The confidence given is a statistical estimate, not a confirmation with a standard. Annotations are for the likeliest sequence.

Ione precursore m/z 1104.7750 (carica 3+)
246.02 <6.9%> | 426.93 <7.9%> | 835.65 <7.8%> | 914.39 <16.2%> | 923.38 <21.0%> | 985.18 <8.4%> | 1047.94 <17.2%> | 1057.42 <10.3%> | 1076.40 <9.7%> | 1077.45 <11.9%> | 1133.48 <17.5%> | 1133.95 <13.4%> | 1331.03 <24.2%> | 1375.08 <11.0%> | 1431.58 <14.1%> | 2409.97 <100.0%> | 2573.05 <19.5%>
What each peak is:
y10: 914.39
y11 +Y: 1077.45
y24²⁺: 1047.94
y27²⁺ +GGG: 1133.48
y29 +GS: 2409.97
y30 +Y: 2573.05
First choice: GSYGSGGSSYGSGGGSYGSGGGGGGHGSYGSGSSSGGYR
Probability correct: 60%
Observed mass: 3311.303 Da

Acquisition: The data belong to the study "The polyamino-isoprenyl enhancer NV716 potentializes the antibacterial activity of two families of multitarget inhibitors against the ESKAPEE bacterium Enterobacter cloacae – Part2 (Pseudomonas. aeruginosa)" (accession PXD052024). Derived from Pseudomonas aeruginosa BWHPSA046. The sample: strain: PAO1; material: total cell lysate; extract: streptavidin enrichment of desthiobiotin-clicked proteins. The digestion used trypsin. Spectra from Q Exactive Plus. Fragments with a clear isotope pattern were recalculated as singly charged ions.